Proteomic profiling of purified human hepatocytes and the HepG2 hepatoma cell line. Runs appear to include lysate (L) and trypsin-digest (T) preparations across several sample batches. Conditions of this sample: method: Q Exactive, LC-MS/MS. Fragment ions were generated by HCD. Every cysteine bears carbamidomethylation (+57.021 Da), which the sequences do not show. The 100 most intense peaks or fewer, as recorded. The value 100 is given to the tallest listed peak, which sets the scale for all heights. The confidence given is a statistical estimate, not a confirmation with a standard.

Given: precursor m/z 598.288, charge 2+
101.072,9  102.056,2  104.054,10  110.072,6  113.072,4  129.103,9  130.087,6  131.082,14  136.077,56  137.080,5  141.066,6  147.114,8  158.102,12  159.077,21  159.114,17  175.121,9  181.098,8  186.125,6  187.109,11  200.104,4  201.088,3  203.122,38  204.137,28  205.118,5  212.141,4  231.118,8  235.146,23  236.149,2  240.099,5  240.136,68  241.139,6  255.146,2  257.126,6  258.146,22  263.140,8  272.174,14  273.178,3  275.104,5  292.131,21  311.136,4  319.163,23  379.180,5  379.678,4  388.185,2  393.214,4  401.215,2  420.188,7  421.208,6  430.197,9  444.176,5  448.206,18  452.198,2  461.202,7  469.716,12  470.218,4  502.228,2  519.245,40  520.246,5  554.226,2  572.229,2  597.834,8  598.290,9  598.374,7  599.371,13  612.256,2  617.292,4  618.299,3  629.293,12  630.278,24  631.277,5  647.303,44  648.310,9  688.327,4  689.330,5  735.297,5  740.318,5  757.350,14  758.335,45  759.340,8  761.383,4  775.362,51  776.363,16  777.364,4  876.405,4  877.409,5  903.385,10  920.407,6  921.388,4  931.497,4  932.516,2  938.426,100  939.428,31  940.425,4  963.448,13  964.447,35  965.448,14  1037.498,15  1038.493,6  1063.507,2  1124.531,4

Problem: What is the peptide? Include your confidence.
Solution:
- ASVYQQAEDGK: high, 99%

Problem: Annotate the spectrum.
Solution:
ion	m/z
y8+	938.426
b3-H2O+	240.136
Imm-Y	136.077
y7+	775.362
y7-NH3+	758.335
y6+	647.303
y5+	519.245
y8+ M+1	939.428
y2+	204.137
y6-NH3+	630.278
y3+	319.163
internal VY-CO	235.146
b3+	258.146
b2+	159.077
internal YQ	292.131
y4+	448.206
y7+ M+1	776.363
y9+	1037.498
y7-H2O+	757.350
a2+	131.082
y6-H2O+	629.293
y8++	469.716
y2-NH3+	187.109
p++	598.290
y6+ M+1	648.310
y1-H2O+	129.103
Imm-Q	101.072
y4-H2O+	430.197
internal VY	263.140
y7-NH3+ M+1	759.340
y1+	147.114
internal YQQ	420.188
y8-NH3++	461.202
y1-NH3+	130.087
y9+ M+1	1038.493
y8-H2O+	920.407
y2-H2O+	186.125
b4+	421.208
b2-H2O+	141.066
internal QQ	257.126
b3-H2O+ M+1	241.139
Imm-Y M+1	137.080
y6-NH3+ M+1	631.277
y7-H2O++	379.180
y5+ M+1	520.246
b8+	877.409
internal QAED	444.176
y7-H2O++ M+1	379.678
y7+ M+2	777.364
a4+	393.214
internal QA	200.104
y8+ M+2	940.425
y8++ M+1	470.218
y10+	1124.531
internal AE	201.088
Imm-E	102.056
y7++	388.185
internal VY-CO M+1	236.149

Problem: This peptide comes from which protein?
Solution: Autophagy-related protein 9A (ATG9A, Q7Z3C6), residues 542 to 552.

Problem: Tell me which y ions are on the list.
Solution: y1, y2, y3, y4, y5, y6, y7, y8, y9 and y10.

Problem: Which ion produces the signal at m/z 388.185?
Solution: The ion y7++ gives the peak at m/z 388.185; it corresponds to the last 7 residues (QQAEDGK), charge 2+.

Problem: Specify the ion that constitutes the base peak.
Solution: The peak at m/z 938.426 is the ion y8+, which here means the last 8 residues (YQQAEDGK), charge 1+.